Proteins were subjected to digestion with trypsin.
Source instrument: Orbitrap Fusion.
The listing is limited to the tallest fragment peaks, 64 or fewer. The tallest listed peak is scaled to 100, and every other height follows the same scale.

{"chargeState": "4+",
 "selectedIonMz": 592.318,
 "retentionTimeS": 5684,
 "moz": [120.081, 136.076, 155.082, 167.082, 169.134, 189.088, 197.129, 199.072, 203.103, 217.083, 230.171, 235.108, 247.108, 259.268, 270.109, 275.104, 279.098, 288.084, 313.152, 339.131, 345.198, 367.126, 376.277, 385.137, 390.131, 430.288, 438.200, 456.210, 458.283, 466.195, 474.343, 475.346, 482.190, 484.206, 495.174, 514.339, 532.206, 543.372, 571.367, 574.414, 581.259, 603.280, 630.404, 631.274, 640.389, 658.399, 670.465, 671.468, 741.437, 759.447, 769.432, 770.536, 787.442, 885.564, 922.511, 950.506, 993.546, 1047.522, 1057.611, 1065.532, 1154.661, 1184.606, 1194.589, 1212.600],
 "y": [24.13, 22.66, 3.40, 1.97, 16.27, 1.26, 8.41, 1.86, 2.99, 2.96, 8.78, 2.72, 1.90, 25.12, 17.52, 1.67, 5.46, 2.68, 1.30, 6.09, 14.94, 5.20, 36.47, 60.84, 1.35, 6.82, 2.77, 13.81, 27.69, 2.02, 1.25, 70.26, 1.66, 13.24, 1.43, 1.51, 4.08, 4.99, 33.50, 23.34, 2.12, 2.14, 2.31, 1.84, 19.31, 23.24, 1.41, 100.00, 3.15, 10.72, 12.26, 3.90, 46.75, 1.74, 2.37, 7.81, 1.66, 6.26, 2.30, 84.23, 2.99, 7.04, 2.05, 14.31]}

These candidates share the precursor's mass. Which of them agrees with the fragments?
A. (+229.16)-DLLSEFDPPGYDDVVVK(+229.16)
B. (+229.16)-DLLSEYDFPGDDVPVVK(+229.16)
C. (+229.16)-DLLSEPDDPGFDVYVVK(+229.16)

Chosen: B ((+229.16)-DLLSEYDFPGDDVPVVK(+229.16)). Matched b and y ions per candidate: 8 for A, 16 for B and 8 for C.

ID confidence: near certain, 99%
Fragment annotation: y4 at 671.468, b7 at 1065.532, y2 at 475.346, int PGDD at 385.137, b5 at 787.442, y1 at 376.277, b3 at 571.367, b2 at 458.283, immonium F at 120.081, y3 at 574.414, b4 at 658.399, immonium Y at 136.076, b4-H2O at 640.389, int PGD at 270.109, int VP-CO at 169.134, b1 at 345.198, b8 at 1212.600, int PGDDV at 484.206, b5-H2O at 769.432, a5 at 759.447, tag ion at 230.171, int VP at 197.129, b6 at 950.506, a8 at 1184.606, a2 at 430.288, b7-H2O at 1047.522, int YD at 279.098, a3 at 543.372, y5 at 770.536, int PG at 155.082, y9 at 1154.661, int SE at 217.083, int GDD at 288.084, a6 at 922.511, a4 at 630.404, y8 at 1057.611, int PGDDVP at 581.259, b8-H2O at 1194.589, int SE-H2O at 199.072, y6 at 885.564, int SEYD at 495.174, int SE-CO at 189.088